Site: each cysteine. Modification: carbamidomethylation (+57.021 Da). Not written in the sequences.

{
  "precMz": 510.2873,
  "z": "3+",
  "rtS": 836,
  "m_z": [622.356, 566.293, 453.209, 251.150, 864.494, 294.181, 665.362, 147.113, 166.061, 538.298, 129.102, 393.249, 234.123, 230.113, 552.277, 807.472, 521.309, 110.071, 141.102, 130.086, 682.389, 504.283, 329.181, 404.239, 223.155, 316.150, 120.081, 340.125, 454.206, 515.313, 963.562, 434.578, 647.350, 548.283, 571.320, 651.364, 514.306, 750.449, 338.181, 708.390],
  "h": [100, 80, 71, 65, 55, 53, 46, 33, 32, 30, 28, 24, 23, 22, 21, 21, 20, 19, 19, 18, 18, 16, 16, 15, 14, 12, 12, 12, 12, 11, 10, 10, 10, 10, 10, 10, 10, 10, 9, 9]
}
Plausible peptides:
#1 IHSDIVK(gg)TQVFK (very high)
PTMs: a diglycine remnant of ubiquitin on K7; Molecular formula: C69H113N19O20; Calculated mass: 1527.8409 Da; Precursor mass error: -0.6 ppm; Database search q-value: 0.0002; Order not fixed by the main ion series: none
Assigned peaks: H immonium = 110.07 | F immonium = 120.08 | y1-H2O = 129.10 | y1-NH3 = 130.09 | y1 = 147.11 | a2 = 223.16 | internal-TQ = 230.11 | b2 = 251.15 | y2 = 294.18 | internal-SDI = 316.15 | internal-TQV = 329.18 | b3 = 338.18 | internal-HSD = 340.13 | y3 = 393.25 | b4 = 453.21 | precursor-H2O+++ = 504.28 | y4 = 521.31 | a5 = 538.30 | b5-H2O = 548.28 | b5 = 566.29 | internal-VK(gg)TQ = 571.32 | y5 = 622.36 | b6-H2O = 647.35 | b6 = 665.36 | y11++ = 708.39 | y6 = 864.49 | y7 = 963.56

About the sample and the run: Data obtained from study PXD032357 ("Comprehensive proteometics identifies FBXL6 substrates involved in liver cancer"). Origin (species): Mus musculus. Experimental condition: material: liver tissue; health: hepatocellular carcinoma. The peptides come from proteins digested with trypsin. Mass spectrometer Orbitrap Fusion, fragmentation HCD.